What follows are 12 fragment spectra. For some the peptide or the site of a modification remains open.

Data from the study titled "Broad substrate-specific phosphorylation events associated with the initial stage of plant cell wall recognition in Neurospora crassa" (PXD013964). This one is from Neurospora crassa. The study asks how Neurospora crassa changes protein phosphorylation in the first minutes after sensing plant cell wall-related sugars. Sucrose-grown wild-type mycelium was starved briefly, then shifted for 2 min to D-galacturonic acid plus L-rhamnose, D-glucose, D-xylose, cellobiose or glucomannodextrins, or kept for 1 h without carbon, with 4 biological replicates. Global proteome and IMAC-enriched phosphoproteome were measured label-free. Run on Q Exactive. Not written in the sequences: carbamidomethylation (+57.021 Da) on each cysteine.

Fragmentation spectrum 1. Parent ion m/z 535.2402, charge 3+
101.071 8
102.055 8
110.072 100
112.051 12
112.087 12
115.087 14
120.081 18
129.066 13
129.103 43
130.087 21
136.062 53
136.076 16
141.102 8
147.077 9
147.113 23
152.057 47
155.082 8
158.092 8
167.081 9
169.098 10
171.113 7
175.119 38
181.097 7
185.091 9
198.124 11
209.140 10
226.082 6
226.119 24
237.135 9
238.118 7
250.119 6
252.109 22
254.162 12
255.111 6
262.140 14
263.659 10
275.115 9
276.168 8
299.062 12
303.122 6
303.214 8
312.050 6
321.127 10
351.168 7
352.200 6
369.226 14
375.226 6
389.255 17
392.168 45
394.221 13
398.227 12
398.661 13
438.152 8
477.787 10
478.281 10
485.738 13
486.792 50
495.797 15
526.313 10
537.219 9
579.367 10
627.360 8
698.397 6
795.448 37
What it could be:
1. SSS[+79.9663]ACHVPATHLTR	doubtful, 35%
2. S[+79.9663]SSACHVPATHLTR	doubtful, 35%
3. SS[+79.9663]SACHVPATHLTR	doubtful, 30%
Marked peaks, taking the likeliest candidate:
101.071 8 ?
102.055 8 ?
110.072 100 immonium H
112.051 12 ?
112.087 12 immonium R-NH3
115.087 14 ?
120.081 18 ?
129.066 13 ?
129.103 43 ?
130.087 21 ?
136.062 53 ?
136.076 16 ?
141.102 8 ?
147.077 9 a2
147.113 23 ?
152.057 47 ?
155.082 8 ?
158.092 8 y1-NH3
167.081 9 ?
169.098 10 ?
171.113 7 ?
175.119 38 y1
181.097 7 ?
185.091 9 ?
198.124 11 ?
209.140 10 ?
226.082 6 ?
226.119 24 ?
237.135 9 ?
238.118 7 ?
250.119 6 ?
252.109 22 ?
254.162 12 ?
255.111 6 ?
262.140 14 ?
263.659 10 y4^2
275.115 9 ?
276.168 8 y2
299.062 12 ?
303.122 6 ?
303.214 8 ?
312.050 6 ?
321.127 10 ?
351.168 7 ?
352.200 6 int. THL
369.226 14 ?
375.226 6 ?
389.255 17 y3
392.168 45 ?
394.221 13 ?
398.227 12 y7^2
398.661 13 ?
438.152 8 ?
477.787 10 ?
478.281 10 ?
485.738 13 ?
486.792 50 ?
495.797 15 ?
526.313 10 y4
537.219 9 ?
579.367 10 ?
627.360 8 y5
698.397 6 y6
795.448 37 y7

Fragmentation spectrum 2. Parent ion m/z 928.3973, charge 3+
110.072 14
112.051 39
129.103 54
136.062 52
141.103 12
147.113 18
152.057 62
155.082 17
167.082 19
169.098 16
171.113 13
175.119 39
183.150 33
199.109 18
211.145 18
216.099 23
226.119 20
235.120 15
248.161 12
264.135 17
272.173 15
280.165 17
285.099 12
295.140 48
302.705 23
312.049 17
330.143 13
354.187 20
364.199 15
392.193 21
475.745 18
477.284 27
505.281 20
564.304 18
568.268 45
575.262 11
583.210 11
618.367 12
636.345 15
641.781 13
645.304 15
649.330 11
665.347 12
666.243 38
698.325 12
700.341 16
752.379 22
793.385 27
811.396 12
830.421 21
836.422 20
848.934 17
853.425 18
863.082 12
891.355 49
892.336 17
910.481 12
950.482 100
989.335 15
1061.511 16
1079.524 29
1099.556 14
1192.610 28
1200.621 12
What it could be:
1. S[+79.9663]QRMT[+79.9663]PQPGAS[+79.9663]PIIEPTSTSQTTK	confident, 99%
Marked peaks:
110.072 14 ?
112.051 39 ?
129.103 54 y1-H2O
136.062 52 ?
141.103 12 ?
147.113 18 y1
152.057 62 ?
155.082 17 ?
167.082 19 ?
169.098 16 ?
171.113 13 ?
175.119 39 ?
183.150 33 ?
199.109 18 ?
211.145 18 ?
216.099 23 ?
226.119 20 int. PGA
235.120 15 ?
248.161 12 y2
264.135 17 ?
272.173 15 ?
280.165 17 ?
285.099 12 ?
295.140 48 ?
302.705 23 ?
312.049 17 ?
330.143 13 ?
354.187 20 b3-H3PO4
364.199 15 ?
392.193 21 ?
475.745 18 y9^2
477.284 27 ?
505.281 20 ?
564.304 18 y5
568.268 45 ?
575.262 11 ?
583.210 11 b4
618.367 12 ?
636.345 15 ?
641.781 13 ?
645.304 15 ?
649.330 11 ?
665.347 12 y6
666.243 38 b5-H3PO4
698.325 12 ?
700.341 16 ?
752.379 22 y7
793.385 27 ?
811.396 12 ?
830.421 21 ?
836.422 20 ?
848.934 17 y17-H3PO4^2
853.425 18 y8
863.082 12 ?
891.355 49 b7-H3PO4
892.336 17 ?
910.481 12 ?
950.482 100 y9
989.335 15 b7
1061.511 16 y10-H2O
1079.524 29 y10
1099.556 14 ?
1192.610 28 y11
1200.621 12 ?

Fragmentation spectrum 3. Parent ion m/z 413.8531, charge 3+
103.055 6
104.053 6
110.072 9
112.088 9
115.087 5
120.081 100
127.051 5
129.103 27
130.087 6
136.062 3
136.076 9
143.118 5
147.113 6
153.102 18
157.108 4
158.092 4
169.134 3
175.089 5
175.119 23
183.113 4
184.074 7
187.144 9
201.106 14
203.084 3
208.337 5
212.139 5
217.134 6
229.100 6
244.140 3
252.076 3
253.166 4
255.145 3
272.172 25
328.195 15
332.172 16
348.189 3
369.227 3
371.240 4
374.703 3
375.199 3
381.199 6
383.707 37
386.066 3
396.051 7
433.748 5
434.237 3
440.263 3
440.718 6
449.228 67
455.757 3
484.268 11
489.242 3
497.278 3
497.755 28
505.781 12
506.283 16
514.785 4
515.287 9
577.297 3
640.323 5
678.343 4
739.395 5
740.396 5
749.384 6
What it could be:
1. FPMAT[+79.9663]GRHSR	tentative, 55%
2. FPMATGRHS[+79.9663]R	tentative, 45%
Marked peaks, taking the likeliest candidate:
103.055 6 ?
104.053 6 immonium M
110.072 9 immonium H
112.088 9 immonium R-NH3
115.087 5 ?
120.081 100 immonium F
127.051 5 ?
129.103 27 ?
130.087 6 ?
136.062 3 ?
136.076 9 ?
143.118 5 ?
147.113 6 ?
153.102 18 ?
157.108 4 y1-H2O
158.092 4 y1-NH3
169.134 3 ?
175.089 5 int. MA-CO
175.119 23 y1
183.113 4 ?
184.074 7 ?
187.144 9 ?
201.106 14 int. PM-CO
203.084 3 int. MA
208.337 5 ?
212.139 5 ?
217.134 6 a2
229.100 6 int. PM
244.140 3 y2-H2O
252.076 3 ?
253.166 4 ?
255.145 3 ?
272.172 25 ?
328.195 15 ?
332.172 16 ?
348.189 3 y6-H3PO4^2
369.227 3 ?
371.240 4 ?
374.703 3 ?
375.199 3 ?
381.199 6 p-H3PO4^3
383.707 37 y7-H3PO4^2
386.066 3 ?
396.051 7 ?
433.748 5 ?
434.237 3 ?
440.263 3 ?
440.718 6 b8-H3PO4^2
449.228 67 y8-H3PO4^2
455.757 3 ?
484.268 11 ?
489.242 3 ?
497.278 3 ?
497.755 28 y9-H3PO4^2
505.781 12 ?
506.283 16 ?
514.785 4 ?
515.287 9 ?
577.297 3 ?
640.323 5 ?
678.343 4 ?
739.395 5 ?
740.396 5 ?
749.384 6 ?

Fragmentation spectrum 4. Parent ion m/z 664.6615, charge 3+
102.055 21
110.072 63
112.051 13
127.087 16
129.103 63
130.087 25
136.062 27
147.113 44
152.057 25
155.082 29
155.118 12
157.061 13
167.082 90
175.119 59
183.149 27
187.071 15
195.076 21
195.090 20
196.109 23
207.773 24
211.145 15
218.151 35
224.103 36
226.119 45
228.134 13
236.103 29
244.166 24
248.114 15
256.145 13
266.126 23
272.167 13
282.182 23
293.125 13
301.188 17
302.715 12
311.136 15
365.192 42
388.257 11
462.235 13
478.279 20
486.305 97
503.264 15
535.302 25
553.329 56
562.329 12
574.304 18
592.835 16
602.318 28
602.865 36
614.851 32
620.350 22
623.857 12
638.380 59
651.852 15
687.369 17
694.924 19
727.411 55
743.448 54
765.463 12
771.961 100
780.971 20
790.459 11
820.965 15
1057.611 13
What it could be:
1. SS[+79.9663]PGPLAVPSRPVT[+79.9663]PTLR	tentative, 60%
2. S[+79.9663]SPGPLAVPSRPVT[+79.9663]PTLR	doubtful, 25%
3. SS[+79.9663]PGPLAVPS[+79.9663]RPVTPTLR	doubtful, 5%
Marked peaks, taking the likeliest candidate:
102.055 21 ?
110.072 63 ?
112.051 13 ?
127.087 16 ?
129.103 63 ?
130.087 25 ?
136.062 27 ?
147.113 44 ?
152.057 25 ?
155.082 29 ?
155.118 12 ?
157.061 13 b2-H3PO4
167.082 90 ?
175.119 59 y1
183.149 27 ?
187.071 15 ?
195.076 21 ?
195.090 20 ?
196.109 23 ?
207.773 24 ?
211.145 15 ?
218.151 35 ?
224.103 36 ?
226.119 45 ?
228.134 13 ?
236.103 29 ?
244.166 24 ?
248.114 15 ?
256.145 13 ?
266.126 23 ?
272.167 13 ?
282.182 23 int. PLA
293.125 13 ?
301.188 17 ?
302.715 12 ?
311.136 15 b4-H3PO4
365.192 42 ?
388.257 11 ?
462.235 13 ?
478.279 20 ?
486.305 97 y4
503.264 15 ?
535.302 25 ?
553.329 56 y10-H3PO4^2
562.329 12 ?
574.304 18 ?
592.835 16 ?
602.318 28 y10^2
602.865 36 y11-H3PO4^2
614.851 32 ?
620.350 22 ?
623.857 12 ?
638.380 59 y12-H3PO4^2
651.852 15 y11^2
687.369 17 y12^2
694.924 19 y13-H3PO4^2
727.411 55 ?
743.448 54 y14-H3PO4^2
765.463 12 y7-H3PO4
771.961 100 y15-H3PO4^2
780.971 20 ?
790.459 11 ?
820.965 15 ?
1057.611 13 ?

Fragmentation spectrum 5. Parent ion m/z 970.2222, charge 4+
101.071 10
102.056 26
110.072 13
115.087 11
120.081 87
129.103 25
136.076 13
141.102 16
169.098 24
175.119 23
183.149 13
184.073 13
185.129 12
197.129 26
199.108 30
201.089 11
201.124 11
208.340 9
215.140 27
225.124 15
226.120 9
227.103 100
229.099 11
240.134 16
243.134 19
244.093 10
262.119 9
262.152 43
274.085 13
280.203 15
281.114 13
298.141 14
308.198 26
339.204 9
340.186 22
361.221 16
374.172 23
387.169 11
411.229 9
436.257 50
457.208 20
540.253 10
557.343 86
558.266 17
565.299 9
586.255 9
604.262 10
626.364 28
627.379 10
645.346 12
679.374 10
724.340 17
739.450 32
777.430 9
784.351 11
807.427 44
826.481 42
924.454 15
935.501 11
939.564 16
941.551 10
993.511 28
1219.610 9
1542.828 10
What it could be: unidentified

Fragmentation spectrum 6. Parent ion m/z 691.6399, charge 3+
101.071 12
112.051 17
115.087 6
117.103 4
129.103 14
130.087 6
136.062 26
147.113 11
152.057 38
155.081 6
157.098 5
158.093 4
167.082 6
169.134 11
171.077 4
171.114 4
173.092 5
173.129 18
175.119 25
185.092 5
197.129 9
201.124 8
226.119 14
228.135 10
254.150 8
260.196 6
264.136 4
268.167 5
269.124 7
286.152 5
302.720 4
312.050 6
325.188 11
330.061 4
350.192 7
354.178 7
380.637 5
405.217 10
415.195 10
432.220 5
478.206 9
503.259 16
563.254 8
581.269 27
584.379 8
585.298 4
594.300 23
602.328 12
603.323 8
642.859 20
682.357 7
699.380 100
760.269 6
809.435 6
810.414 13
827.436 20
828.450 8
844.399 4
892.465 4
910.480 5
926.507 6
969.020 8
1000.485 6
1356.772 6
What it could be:
1. TS[+79.9663]AANS[+79.9663]PSVATVQPVAQER	tentative, 55%
2. T[+79.9663]SAANS[+79.9663]PSVATVQPVAQER	doubtful, 15%
3. TSAANS[+79.9663]PS[+79.9663]VATVQPVAQER	doubtful, 15%
4. TS[+79.9663]AANSPS[+79.9663]VATVQPVAQER	doubtful, 5%
Marked peaks, taking the likeliest candidate:
101.071 12 immonium Q
112.051 17 ?
115.087 6 ?
117.103 4 ?
129.103 14 ?
130.087 6 ?
136.062 26 ?
147.113 11 ?
152.057 38 ?
155.081 6 ?
157.098 5 ?
158.093 4 y1-NH3
167.082 6 ?
169.134 11 ?
171.077 4 b2-H3PO4
171.114 4 ?
173.092 5 ?
173.129 18 ?
175.119 25 y1
185.092 5 ?
197.129 9 ?
201.124 8 ?
226.119 14 ?
228.135 10 ?
254.150 8 ?
260.196 6 ?
264.136 4 ?
268.167 5 int. PVA
269.124 7 ?
286.152 5 y2-H2O
302.720 4 ?
312.050 6 ?
325.188 11 int. VQP
330.061 4 ?
350.192 7 y6^2
354.178 7 ?
380.637 5 ?
405.217 10 y7-H2O^2
415.195 10 y3-NH3
432.220 5 y3
478.206 9 ?
503.259 16 y4
563.254 8 ?
581.269 27 ?
584.379 8 ?
585.298 4 y5-NH3
594.300 23 ?
602.328 12 y5
603.323 8 y5 iso1
642.859 20 y12^2
682.357 7 y6-NH3
699.380 100 y6
760.269 6 ?
809.435 6 y7-H2O
810.414 13 y7-NH3
827.436 20 y7
828.450 8 y7 iso1
844.399 4 ?
892.465 4 ?
910.480 5 ?
926.507 6 y8
969.020 8 ?
1000.485 6 ?
1356.772 6 ?

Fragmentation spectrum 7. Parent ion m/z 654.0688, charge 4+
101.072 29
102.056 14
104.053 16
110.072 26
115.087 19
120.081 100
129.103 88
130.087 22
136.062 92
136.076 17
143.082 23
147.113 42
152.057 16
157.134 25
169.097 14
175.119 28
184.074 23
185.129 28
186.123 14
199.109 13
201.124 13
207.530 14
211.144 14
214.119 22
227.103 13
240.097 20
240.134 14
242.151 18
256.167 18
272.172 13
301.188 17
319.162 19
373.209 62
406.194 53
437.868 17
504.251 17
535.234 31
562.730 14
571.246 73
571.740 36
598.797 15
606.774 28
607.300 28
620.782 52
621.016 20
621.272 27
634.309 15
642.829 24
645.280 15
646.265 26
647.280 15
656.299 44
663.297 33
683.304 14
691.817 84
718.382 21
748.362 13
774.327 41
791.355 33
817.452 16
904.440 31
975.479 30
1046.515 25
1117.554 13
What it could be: none found

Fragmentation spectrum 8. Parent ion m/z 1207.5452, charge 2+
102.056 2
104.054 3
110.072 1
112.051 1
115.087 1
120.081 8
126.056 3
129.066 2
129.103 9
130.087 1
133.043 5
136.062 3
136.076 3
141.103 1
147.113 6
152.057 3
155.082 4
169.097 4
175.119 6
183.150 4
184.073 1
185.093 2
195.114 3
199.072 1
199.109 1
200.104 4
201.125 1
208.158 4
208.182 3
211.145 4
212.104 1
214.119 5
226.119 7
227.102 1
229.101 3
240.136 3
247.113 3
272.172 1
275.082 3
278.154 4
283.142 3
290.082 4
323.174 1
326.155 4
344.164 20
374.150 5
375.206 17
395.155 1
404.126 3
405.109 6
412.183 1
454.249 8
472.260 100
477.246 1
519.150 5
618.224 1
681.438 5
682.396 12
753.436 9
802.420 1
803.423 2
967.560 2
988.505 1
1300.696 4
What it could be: no peptide assigned

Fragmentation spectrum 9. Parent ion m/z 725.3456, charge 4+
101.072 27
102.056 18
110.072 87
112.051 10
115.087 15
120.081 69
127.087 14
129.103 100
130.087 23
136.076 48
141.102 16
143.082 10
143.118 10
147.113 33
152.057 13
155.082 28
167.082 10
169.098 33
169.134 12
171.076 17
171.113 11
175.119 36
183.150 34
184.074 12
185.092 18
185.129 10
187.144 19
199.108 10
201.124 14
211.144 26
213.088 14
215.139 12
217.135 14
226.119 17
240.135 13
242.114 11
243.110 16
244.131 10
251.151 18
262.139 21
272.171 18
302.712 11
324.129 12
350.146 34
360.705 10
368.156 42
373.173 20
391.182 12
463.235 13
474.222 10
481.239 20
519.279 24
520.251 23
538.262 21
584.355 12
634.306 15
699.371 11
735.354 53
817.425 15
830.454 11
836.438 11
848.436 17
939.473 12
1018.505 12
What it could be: no confident match

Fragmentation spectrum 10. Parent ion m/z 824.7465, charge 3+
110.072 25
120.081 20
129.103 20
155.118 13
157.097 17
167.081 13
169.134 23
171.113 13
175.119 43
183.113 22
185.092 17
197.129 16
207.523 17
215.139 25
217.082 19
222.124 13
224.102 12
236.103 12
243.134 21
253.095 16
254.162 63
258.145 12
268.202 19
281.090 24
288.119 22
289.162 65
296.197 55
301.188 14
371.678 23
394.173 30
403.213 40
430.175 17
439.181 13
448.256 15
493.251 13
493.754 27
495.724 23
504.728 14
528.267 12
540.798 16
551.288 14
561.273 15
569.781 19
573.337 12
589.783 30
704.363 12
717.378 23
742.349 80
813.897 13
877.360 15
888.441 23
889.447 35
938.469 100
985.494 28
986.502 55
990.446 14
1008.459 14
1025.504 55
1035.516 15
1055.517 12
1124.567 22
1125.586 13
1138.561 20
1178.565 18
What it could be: no reliable match

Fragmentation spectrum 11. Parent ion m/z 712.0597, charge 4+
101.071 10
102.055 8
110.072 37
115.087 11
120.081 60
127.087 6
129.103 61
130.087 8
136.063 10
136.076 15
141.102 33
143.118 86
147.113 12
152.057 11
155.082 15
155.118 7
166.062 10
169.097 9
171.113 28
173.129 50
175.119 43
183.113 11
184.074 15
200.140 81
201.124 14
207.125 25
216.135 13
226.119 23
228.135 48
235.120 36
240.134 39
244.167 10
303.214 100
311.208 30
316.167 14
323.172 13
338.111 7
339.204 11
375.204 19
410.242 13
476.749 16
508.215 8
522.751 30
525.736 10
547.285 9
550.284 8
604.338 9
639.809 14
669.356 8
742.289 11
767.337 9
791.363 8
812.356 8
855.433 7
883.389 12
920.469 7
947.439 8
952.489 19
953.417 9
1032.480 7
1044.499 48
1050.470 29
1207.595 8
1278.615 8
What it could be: unassigned

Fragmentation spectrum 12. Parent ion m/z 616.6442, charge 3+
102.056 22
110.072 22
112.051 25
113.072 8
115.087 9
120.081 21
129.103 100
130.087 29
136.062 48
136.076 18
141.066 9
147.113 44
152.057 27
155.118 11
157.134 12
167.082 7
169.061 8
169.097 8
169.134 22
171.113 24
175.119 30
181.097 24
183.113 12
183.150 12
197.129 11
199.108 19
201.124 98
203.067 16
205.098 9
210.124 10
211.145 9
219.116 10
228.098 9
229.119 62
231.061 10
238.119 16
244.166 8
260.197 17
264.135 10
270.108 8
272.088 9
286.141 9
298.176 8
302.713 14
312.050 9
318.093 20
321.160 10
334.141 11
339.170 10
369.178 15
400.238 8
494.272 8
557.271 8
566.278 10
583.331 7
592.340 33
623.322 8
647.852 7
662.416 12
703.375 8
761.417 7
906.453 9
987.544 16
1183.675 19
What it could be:
1. VEGT[+79.9663]PTPVTSHTTSIIK	leaning, 80%
2. VEGTPT[+79.9663]PVTSHTTSIIK	doubtful, 20%
Marked peaks, taking the likeliest candidate:
102.056 22 immonium E
110.072 22 immonium H
112.051 25 ?
113.072 8 ?
115.087 9 ?
120.081 21 ?
129.103 100 y1-H2O
130.087 29 y1-NH3
136.062 48 ?
136.076 18 ?
141.066 9 ?
147.113 44 y1
152.057 27 ?
155.118 11 ?
157.134 12 ?
167.082 7 ?
169.061 8 ?
169.097 8 ?
169.134 22 ?
171.113 24 ?
175.119 30 ?
181.097 24 ?
183.113 12 ?
183.150 12 ?
197.129 11 ?
199.108 19 ?
201.124 98 a2
203.067 16 ?
205.098 9 ?
210.124 10 ?
211.145 9 ?
219.116 10 ?
228.098 9 ?
229.119 62 b2
231.061 10 ?
238.119 16 ?
244.166 8 ?
260.197 17 y2
264.135 10 ?
270.108 8 ?
272.088 9 ?
286.141 9 b3
298.176 8 int. TPV
302.713 14 ?
312.050 9 ?
318.093 20 ?
321.160 10 ?
334.141 11 ?
339.170 10 ?
369.178 15 b4-H3PO4
400.238 8 y7^2
494.272 8 y9^2
557.271 8 ?
566.278 10 ?
583.331 7 y11-H2O^2
592.340 33 y11^2
623.322 8 int. PVTSHT
647.852 7 ?
662.416 12 y6
703.375 8 ?
761.417 7 y15-H3PO4^2
906.453 9 ?
987.544 16 y9
1183.675 19 y11